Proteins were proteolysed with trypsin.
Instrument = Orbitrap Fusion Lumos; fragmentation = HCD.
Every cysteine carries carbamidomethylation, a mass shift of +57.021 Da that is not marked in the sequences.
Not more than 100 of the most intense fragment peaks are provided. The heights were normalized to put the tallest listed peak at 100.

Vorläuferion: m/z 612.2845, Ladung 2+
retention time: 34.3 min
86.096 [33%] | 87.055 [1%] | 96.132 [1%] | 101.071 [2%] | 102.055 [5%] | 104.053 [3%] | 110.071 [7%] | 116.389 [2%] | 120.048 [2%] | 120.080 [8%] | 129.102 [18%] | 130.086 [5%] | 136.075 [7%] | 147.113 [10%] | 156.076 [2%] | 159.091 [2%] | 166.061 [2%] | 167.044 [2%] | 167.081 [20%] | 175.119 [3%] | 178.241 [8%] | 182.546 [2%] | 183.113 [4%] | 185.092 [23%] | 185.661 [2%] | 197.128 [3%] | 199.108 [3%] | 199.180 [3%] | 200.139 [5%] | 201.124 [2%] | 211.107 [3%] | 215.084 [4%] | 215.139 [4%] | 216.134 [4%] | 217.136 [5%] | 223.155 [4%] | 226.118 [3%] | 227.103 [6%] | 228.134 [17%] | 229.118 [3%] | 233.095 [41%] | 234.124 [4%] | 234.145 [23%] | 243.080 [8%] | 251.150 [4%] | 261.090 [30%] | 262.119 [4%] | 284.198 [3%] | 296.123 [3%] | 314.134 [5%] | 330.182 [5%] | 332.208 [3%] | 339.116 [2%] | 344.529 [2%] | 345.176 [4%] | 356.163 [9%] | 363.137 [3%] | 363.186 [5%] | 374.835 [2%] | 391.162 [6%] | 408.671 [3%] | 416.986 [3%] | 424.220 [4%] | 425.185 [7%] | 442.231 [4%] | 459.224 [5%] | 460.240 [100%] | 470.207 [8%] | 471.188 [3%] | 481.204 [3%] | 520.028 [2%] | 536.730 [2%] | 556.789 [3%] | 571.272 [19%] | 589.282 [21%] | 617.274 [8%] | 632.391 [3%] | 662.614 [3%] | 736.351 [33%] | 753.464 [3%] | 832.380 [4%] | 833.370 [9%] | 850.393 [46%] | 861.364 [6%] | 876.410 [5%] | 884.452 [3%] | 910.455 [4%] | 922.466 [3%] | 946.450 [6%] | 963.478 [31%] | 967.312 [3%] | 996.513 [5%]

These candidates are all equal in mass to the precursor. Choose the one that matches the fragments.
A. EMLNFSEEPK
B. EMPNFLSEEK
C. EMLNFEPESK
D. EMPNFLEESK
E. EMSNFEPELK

The answer is EMLNFEPESK, option C. Counting the matched b and y ions gives 6 for A, 3 for B, 9 for C, 5 for D and 3 for E.

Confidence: firm
Assigned peaks:
86.096 imm(L/I)
87.055 imm(N)
102.055 a1
104.053 imm(M)
120.080 imm(F)
129.102 y1-H2O
130.086 y1-NH3
147.113 y1
199.108 internal EP-CO
200.139 internal LN-CO
216.134 y2-H2O
227.103 internal EP
228.134 internal LN
233.095 a2
234.124 internal NF-CO
234.145 y2
243.080 b2-H2O
261.090 b2
262.119 internal NF
296.123 internal PES-H2O
314.134 internal PES
345.176 y3-H2O
356.163 b3-H2O
363.186 y3
391.162 internal NFE
442.231 y4-H2O
460.240 y4
470.207 b4-H2O
471.188 b4-NH3
571.272 y5-H2O
589.282 y5
617.274 b5-H2O
736.351 y6
832.380 y7-H2O
833.370 y7-NH3
850.393 y7
946.450 y8-NH3
963.478 y8